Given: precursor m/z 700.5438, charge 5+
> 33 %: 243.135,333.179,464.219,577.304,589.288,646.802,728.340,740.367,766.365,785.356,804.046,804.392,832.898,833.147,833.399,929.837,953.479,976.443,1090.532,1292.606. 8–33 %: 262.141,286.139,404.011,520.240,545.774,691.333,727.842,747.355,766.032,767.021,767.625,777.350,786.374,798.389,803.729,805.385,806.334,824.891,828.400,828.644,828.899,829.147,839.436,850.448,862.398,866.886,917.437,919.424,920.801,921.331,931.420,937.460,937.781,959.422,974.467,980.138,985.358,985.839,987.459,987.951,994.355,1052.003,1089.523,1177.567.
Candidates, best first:
#1 GIDFKEDGNILGHKLEYNYN[+0.9840]SHNVYIMADK: very likely
#2 GIDFKEDGNILGHKLEYN[+0.9840]YNSHNVYIMADK: long shot
Modifications: deamidation on N20
Calculated mass: 3497.6562 Da
Precursor mass error: +7.6 ppm
Intensity explained: 52%
Cleavages seen: 24 of 29
Source protein: Green fluorescent protein (GFP, P42212)
Species: Aequorea victoria
Observed mass: 3497.683 Da
Stretches of unproven order: G1-D3, F4-K5, E6-D7, D29-K30
Assignments under the best match: 262.141 [y2] | 333.179 [y3] | 464.219 [y4] | 577.304 [y5] | 740.367 [y6] | 839.436 [y7] | 953.479 [y8] | 1090.532 [y9] | 545.774 [y9(2+)] | 1177.567 [y10] | 589.288 [y10(2+)] | 1292.606 [y11] | 646.802 [y11(2+)] | 728.340 [y12(2+)] | 785.356 [y13(2+)] | 866.886 [y14(2+)] | 931.420 [y15(2+)] | 987.951 [y16(2+)] | 1052.003 [y17(2+)] | 747.355 [y18(3+)] | 766.365 [y19(3+)] | 980.138 [y25(3+)] | 286.139 [b3] | 805.385 [b7] | 862.398 [b8] | 976.443 [b9] | 1089.523 [b10] | 803.729 [b21(3+)] | 959.422 [b9-17] | 243.135 [int. LE] | 520.240 [int. DFKE]

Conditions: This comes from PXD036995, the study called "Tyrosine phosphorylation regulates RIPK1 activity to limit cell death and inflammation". Taxon: Homo sapiens. Recorded for this sample: strain: HEK293T; material: cells; genotype: overexpression of Flag-tagged human RIPK1; treatment: anti-Flag pull-down of Flag-RIPK1; extract: anti-Flag immunoprecipitate, in-gel tryptic digest. Digestion was done with trypsin. Note that the data were acquired on Orbitrap Fusion with HCD fragmentation.